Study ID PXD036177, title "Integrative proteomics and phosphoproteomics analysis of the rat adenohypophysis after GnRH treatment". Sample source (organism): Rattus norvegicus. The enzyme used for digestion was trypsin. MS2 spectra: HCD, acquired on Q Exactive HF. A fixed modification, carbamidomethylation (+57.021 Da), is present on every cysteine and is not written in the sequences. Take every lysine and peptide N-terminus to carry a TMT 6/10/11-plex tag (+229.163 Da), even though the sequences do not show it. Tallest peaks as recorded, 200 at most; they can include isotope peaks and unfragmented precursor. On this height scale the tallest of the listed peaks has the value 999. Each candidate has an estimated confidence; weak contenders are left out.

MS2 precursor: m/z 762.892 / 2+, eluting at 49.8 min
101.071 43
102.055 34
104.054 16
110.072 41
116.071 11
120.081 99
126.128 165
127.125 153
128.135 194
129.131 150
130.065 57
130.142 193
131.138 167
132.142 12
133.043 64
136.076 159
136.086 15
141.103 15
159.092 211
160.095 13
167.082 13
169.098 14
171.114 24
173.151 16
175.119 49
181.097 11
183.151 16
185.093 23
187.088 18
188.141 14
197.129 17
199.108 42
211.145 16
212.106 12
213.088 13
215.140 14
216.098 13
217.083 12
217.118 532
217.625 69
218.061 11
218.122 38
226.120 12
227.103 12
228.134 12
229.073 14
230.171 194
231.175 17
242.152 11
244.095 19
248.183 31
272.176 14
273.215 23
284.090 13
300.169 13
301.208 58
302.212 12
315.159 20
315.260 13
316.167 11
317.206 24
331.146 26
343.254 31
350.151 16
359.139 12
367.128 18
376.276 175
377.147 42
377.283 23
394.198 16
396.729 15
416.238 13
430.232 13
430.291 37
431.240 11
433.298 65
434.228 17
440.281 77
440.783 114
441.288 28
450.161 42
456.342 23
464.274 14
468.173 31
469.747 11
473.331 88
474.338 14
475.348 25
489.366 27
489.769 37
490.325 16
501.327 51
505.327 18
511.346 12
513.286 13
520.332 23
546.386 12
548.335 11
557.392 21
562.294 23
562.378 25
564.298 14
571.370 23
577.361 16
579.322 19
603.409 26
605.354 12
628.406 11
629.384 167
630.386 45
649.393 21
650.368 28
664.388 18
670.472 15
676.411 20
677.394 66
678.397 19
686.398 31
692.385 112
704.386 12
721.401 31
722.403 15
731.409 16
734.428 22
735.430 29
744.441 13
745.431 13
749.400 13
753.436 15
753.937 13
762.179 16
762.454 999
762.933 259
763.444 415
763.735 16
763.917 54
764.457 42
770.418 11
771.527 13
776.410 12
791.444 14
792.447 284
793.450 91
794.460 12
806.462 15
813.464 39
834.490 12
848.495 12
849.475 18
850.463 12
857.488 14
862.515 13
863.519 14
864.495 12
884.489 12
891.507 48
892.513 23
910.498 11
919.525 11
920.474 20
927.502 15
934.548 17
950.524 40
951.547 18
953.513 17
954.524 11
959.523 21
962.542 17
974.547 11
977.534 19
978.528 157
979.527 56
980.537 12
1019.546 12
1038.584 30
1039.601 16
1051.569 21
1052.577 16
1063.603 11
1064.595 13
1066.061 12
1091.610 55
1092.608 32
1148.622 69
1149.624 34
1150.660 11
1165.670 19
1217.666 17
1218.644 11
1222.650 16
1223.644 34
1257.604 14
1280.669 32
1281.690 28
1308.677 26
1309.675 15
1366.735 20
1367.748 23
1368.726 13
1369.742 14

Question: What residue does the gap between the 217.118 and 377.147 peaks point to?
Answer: The observed gap, 160.029, agrees with the residue mass of cysteine (C) with carbamidomethylation, 160.031.

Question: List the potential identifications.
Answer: SIAQYWLGCPT (confident, 99%)

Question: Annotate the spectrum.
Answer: y2 (217.118), b5 (792.447), imm. W (159.092), whole tag (230.171), reporter ion (128.135), reporter ion (130.142), b4 (629.384), reporter ion (131.138), reporter ion (126.128), imm. Y (136.076), b6 (978.528), reporter ion (127.125), reporter ion (129.131), b5 isotope (793.450), a3 (473.331), b8 (1148.622), imm. C(cam) (133.043), b6 isotope (979.527), b7 (1091.610), b3 (501.327), b4 isotope (630.386), imm. Q (101.071), y3 (377.147), y2-18 (199.108), a5 (764.457), y2 isotope (218.122), b2 (430.291), b8 isotope (1149.624), y1-18 (102.055), a9 (1280.669), b7 isotope (1092.608), b9 (1308.677), int(LGC) (331.146), b1 (317.206), int(LG) (171.114), whole tag isotope (231.175), int(YW) (350.151), b9 isotope (1309.675), a3 isotope (474.338), int(WL-28) (272.176), int(WL) (300.169), imm. W isotope (160.095), b6 2nd isotope (980.537), y3-18 (359.139), reporter ion isotope (132.142), int(GC) (218.061)

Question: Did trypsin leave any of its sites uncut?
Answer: Zero missed sites.